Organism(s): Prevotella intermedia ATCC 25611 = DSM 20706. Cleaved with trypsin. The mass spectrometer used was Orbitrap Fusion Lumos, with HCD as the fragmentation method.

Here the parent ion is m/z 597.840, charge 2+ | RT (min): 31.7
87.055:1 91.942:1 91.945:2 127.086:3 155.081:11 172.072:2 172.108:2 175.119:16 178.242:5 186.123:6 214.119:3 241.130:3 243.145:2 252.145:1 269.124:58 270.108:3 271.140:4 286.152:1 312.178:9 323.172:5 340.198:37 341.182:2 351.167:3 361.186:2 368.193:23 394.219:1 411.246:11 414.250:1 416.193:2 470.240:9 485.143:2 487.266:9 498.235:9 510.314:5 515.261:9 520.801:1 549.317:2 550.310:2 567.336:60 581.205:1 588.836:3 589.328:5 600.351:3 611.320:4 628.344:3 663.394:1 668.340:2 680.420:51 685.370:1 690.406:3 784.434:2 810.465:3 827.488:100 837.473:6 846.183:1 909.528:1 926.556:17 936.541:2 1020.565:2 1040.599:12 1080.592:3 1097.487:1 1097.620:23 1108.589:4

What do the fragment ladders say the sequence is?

Taking the precursor at m/z 597.840 with its charge of 2+, we get a neutral mass of 1193.665 Da.

Take water plus a proton (19.018) as the start and read the y series from the C-terminus:
y1 175.119: +156.101 = R
y2 312.178: +137.059 = H
y3 411.246: +99.068 = V
y4 510.314: +99.068 = V
y5 567.336: +57.022 = G
y6 680.420: +113.084 = L/I
y7 827.488: +147.068 = F
y8 926.556: +99.068 = V
y9 1040.599: +114.043 = N
y10 1097.620: +57.021 = G
Remaining mass between the last y ion and MH+: 97.05 = P

For the b series, read from the N-terminus and start from a proton (1.007):
b2 155.081: +154.074 = possibly G + P
b3 269.124: +114.043 = N
b4 368.193: +99.069 = V
b5 515.261: +147.068 = F
b6 628.344: +113.083 = L/I
b7 685.370: +57.026 = G
b8 784.434: +99.064 = V
b10 1020.565: +236.131 = possibly H + V
From the last b ion to the whole peptide (MH+ - H2O): 156.10 = R

Spectrum assigned to PGNVFLGVVHR (calc. 1193.667 Da). The steps do not tell L from I, so the letters chosen there are not shown by the ladders.

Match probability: 99%
Ions assigned:
87.055 → N immonium
127.086 → a2
155.081 → b2
172.072 → GN internal
175.119 → y1
186.123 → NV-CO internal
214.119 → NV internal
241.130 → a3
269.124 → b3
271.140 → GNV internal
312.178 → y2
340.198 → a4
351.167 → b4-NH3
361.186 → NVF internal
368.193 → b4
394.219 → y3-NH3
411.246 → y3
414.250 → y7++
487.266 → a5
498.235 → b5-NH3
510.314 → y4
515.261 → b5
520.801 → y9++
549.317 → y10++
550.310 → y5-NH3
567.336 → y5
588.836 → parent-H2O++
589.328 → parent-NH3++
600.351 → a6
611.320 → b6-NH3
628.344 → b6
663.394 → y6-NH3
668.340 → b7-NH3
680.420 → y6
685.370 → b7
784.434 → b8
810.465 → y7-NH3
827.488 → y7
909.528 → y8-NH3
926.556 → y8
1020.565 → b10
1040.599 → y9
1080.592 → y10-NH3
1097.620 → y10